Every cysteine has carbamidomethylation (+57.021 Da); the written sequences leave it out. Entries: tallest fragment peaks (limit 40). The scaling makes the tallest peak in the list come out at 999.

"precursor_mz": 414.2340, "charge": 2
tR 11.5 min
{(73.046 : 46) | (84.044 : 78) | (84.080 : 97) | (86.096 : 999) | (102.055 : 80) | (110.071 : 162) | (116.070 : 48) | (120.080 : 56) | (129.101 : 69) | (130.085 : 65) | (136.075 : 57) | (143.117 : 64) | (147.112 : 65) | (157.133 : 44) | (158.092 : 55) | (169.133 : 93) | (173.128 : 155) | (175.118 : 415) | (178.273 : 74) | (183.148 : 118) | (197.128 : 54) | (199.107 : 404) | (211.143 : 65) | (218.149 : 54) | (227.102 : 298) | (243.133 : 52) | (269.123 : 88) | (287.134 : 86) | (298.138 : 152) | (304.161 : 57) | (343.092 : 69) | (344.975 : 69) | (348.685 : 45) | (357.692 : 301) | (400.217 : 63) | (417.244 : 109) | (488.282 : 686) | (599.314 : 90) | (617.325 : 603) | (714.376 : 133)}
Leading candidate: LPEALER
P(correct): 99%
Modified residues: none | Monoisotopic mass: 826.4549 Da | Bond coverage: 6 of 6 | Precursor neutral mass: 826.453 Da | Specificity: one end was not made by the enzyme
Assigned peaks:
E-H2O immonium 84.044
L/I immonium 86.096
E immonium 102.055
y1-NH3 158.092
y1 175.118
a2 183.148
int. PE-CO 199.107
b2 211.143
int. PE 227.102
int. LE 243.133
y2-NH3 287.134
int. PEA 298.138
y2 304.161
y6-H2O^2 348.685
y6^2 357.692
y3-NH3 400.217
y3 417.244
y4 488.282
y5-H2O 599.314
y5 617.325
y6 714.376

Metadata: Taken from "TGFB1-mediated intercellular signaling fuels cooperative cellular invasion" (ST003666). Source species: Homo sapiens. Sample conditions: material: conditioned medium; strain: leader subpopulation. The proteins underwent trypsin digestion. Mass spectrometer Thermo Orbitrap Fusion Lumos Tribrid, fragmentation HCD.